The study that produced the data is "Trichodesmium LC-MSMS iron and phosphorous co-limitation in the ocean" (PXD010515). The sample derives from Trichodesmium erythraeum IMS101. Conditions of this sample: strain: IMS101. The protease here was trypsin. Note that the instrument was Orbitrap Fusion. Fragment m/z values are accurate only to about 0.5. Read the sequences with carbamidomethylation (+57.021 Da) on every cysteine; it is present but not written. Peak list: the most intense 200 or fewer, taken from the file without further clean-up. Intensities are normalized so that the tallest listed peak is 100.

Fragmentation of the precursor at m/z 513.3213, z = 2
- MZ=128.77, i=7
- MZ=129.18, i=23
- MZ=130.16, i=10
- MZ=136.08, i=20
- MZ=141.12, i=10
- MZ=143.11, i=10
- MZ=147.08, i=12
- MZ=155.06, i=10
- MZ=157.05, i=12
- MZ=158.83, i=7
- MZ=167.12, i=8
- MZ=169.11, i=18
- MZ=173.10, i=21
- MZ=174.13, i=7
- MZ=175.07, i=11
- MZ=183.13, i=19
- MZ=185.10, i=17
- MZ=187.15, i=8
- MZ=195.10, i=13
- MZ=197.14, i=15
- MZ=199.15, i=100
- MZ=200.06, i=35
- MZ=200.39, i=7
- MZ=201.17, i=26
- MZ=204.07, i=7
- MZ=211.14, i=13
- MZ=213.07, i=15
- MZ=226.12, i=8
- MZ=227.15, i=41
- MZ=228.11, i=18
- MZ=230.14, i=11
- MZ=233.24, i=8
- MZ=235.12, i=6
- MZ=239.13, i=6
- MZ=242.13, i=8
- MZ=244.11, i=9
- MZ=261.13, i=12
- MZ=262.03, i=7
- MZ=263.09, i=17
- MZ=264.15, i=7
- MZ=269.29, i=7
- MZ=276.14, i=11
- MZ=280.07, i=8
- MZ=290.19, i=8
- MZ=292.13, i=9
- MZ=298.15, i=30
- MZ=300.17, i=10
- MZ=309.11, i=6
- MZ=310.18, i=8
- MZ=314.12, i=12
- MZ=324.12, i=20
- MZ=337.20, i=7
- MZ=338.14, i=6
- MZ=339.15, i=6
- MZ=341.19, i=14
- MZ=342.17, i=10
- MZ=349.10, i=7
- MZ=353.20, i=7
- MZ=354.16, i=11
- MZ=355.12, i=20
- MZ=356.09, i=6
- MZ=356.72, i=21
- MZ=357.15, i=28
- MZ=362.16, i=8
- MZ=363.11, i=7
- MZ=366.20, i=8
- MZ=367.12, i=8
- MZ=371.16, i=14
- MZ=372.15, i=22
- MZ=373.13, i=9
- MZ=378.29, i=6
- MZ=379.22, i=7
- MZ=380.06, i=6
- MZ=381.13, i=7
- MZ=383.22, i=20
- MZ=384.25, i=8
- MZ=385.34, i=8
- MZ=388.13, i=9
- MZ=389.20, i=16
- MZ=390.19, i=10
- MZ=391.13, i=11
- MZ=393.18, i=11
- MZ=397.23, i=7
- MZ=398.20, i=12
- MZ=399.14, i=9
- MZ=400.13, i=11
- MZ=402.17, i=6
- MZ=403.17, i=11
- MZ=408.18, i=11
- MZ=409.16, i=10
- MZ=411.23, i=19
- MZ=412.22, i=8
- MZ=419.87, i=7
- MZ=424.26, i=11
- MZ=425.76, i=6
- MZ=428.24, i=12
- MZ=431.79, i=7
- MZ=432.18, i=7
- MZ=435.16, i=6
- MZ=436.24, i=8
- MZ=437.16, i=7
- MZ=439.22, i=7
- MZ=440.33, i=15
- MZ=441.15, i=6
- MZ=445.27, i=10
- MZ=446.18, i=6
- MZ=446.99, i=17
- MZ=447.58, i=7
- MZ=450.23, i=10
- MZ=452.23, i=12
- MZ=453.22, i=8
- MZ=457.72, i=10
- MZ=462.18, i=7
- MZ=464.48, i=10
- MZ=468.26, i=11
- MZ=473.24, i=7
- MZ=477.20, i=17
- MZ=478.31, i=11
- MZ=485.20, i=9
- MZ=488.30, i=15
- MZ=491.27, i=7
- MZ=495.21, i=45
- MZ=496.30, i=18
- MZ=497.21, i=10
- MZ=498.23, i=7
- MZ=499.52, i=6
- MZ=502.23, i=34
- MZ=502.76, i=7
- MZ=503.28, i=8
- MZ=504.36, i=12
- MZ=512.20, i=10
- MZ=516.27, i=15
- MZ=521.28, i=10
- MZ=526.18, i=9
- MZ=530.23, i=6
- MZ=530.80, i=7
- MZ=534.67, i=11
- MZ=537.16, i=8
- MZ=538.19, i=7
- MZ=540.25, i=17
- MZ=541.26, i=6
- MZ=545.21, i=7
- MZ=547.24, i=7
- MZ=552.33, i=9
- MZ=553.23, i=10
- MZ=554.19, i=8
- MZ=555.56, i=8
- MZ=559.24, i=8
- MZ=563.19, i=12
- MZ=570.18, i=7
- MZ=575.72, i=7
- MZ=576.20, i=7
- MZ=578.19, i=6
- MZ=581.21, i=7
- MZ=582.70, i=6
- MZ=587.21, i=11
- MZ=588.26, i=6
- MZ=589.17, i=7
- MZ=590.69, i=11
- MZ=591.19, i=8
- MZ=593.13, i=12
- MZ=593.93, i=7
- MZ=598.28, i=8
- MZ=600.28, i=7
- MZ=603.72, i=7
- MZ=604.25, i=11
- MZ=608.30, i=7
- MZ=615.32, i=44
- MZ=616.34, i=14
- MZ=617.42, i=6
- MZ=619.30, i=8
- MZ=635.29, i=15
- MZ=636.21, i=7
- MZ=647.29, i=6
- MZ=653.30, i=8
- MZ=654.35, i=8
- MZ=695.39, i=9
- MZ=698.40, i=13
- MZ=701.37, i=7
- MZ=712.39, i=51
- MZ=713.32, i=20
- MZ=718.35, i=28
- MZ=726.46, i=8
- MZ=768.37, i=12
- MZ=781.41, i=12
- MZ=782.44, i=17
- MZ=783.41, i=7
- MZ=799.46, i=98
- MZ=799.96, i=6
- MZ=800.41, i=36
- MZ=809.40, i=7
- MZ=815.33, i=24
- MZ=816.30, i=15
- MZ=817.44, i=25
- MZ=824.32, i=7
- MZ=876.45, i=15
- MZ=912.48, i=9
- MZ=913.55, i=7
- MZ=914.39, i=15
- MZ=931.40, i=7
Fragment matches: a2+ (199.15), y7+ (799.46), y6+ (712.39), y5+ (615.32), b2+ (227.15), y4+ (502.23), y3-NH3+ (372.15), y6+ isotope (713.32), b4+ (411.23), y3+ (389.20), y3-H2O+ (371.16), y5+ isotope (616.34), y2+ (261.13), b3+ (314.12), p-H2O++ (504.36), y1+ (147.08), b4-H2O+ (393.18), y8+ (912.48), y2-NH3+ (244.11)
Leading candidate: LISPLLQNK
Conf.: high
Elemental formula: C47H84N12O13
Matched intensity: 22%
Backbone bonds with an ion: 8 of 8
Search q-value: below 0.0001
From protein: Precorrin-3 methyltransferase (Tery_4366, Q10WL6)
Species: Trichodesmium erythraeum
Precursor neutral mass: 1024.628 Da